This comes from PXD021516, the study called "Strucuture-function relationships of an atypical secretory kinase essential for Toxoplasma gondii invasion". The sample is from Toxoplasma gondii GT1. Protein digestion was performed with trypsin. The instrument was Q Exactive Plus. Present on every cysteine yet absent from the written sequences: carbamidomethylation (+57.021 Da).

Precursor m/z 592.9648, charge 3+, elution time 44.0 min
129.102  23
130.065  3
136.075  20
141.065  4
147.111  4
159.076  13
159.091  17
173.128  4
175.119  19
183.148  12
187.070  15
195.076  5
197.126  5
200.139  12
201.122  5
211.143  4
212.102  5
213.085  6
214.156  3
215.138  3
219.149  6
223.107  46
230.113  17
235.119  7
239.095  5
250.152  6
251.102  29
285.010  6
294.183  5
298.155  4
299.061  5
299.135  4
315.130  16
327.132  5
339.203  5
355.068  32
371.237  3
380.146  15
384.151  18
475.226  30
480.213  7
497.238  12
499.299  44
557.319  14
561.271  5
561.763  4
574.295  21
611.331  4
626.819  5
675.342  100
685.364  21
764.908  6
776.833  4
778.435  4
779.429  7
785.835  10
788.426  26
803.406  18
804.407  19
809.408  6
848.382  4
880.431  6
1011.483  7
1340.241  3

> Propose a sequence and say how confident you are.
GEQIPIQMAHDWPVR
Assignment confidence: secure

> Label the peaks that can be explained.
y11++ (675.342), y1+ (175.119), imm(W) (159.091), b3+ (315.130), b2+ (187.070), y4+ (557.319), a2+ (159.076), y8-H2O++ (497.238), y8+ (1011.483), y6+ (809.408), y7+ (880.431), int(QIP) (339.203), y10++ (626.819), y9-H2O++ (561.271), y9-NH3++ (561.763), y3+ (371.237)